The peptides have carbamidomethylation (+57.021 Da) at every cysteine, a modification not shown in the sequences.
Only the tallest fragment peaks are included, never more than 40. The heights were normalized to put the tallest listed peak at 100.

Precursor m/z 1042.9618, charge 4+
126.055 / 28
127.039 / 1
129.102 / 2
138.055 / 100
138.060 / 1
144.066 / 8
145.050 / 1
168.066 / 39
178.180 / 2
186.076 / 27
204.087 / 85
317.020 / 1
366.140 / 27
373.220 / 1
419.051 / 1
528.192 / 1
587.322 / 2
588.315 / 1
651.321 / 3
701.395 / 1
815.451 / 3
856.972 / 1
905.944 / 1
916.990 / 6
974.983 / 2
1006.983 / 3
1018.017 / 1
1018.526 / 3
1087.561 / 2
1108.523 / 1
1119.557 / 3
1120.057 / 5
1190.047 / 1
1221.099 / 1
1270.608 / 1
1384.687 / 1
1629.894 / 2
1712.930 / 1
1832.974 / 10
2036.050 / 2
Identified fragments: 138.055 (HexNAc fragment), 144.066 (HexNAc fragment), 168.066 (HexNAc-2H2O), 186.076 (HexNAc-H2O), 204.087 (HexNAc), 366.140 (HexHexNAc), 373.220 (y3), 528.192 (Hex2HexNAc), 588.315 (y5), 701.395 (y6), 815.451 (Y0²⁺), 916.990 (Y1²⁺), 1018.526 (Y2²⁺), 1629.894 (Y0), 1832.974 (Y1), 2036.050 (Y2)
Suggested sequence: GKANSTGTLVITNPTR with an N-glycan of about 2538 Da, composition not settled, taking the precursor as the M+1 isotope peak
Chance of being right: 90%

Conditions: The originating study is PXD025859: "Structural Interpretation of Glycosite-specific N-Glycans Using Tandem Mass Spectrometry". Recorded for this sample: organism: Mus musculus; material: brain; treatment: sialidase. Protein digestion was performed with trypsin. For these measurements the instrument was Orbitrap Fusion Lumos and fragmentation was done by HCD.